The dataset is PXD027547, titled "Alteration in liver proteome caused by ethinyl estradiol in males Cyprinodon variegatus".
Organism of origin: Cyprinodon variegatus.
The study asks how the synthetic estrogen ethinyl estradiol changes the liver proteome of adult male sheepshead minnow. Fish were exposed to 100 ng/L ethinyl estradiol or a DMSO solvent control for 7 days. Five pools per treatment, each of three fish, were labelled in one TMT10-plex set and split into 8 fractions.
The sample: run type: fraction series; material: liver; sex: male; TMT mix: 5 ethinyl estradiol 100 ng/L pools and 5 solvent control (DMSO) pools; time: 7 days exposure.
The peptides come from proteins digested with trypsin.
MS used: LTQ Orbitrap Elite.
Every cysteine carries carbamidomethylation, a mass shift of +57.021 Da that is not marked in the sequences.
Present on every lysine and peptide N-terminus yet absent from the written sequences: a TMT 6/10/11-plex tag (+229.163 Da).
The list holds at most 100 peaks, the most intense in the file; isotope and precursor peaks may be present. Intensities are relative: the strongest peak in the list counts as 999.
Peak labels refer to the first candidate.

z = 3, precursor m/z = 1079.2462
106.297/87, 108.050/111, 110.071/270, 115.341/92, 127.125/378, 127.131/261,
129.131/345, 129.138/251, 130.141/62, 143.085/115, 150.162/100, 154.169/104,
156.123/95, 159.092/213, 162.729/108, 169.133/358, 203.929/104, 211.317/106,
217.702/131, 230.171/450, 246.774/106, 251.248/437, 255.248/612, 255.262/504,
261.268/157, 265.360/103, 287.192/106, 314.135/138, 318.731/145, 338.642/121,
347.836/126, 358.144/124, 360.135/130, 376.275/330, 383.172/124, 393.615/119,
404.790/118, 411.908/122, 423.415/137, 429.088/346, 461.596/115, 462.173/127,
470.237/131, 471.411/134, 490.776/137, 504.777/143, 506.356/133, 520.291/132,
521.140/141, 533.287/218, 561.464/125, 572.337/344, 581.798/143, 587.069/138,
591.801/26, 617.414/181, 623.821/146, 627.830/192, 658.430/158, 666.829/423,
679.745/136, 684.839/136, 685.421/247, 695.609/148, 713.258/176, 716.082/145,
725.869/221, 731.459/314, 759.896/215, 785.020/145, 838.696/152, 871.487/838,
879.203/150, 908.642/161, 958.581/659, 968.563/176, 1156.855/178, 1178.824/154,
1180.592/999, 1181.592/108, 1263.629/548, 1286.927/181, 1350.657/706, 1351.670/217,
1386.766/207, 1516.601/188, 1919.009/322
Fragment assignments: y1 376.275; y3 617.414; y4 731.459; y7 958.581; b1 287.192; b3 572.337; b4 685.421; b6 871.487; b7++ 504.777; b8++ 533.287; b9 1180.592; b11++ 684.839; b9-H2O++ 581.798; b10-H2O 1263.629; b11-H2O 1350.657; PVWS internal 470.237; H immonium 110.071; W immonium 159.092; intact tag 230.171; tag reporter 127.125; tag reporter 127.131; tag reporter 129.131; tag reporter 129.138; tag reporter 130.141; b9 iso1 1181.592; b11-H2O iso1 1351.670
Putative peptide: GWVLGEHGDTSVPVWSGANVAGVNLQK
Estimated probability: 99%
Modified residues: only the fixed ones | Chemical formula: C140[13C]8H229N37[15N]2O42 | Calculated mass: 3234.7191 Da | Error: -0.7 ppm | Bond coverage: 12 of 26 | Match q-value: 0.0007 | Taxon: Cyprinodon variegatus | Order not fixed by the main ion series: W2-V3, G5-E6, T10-S11, V12-V20, A21-V23, L25-Q26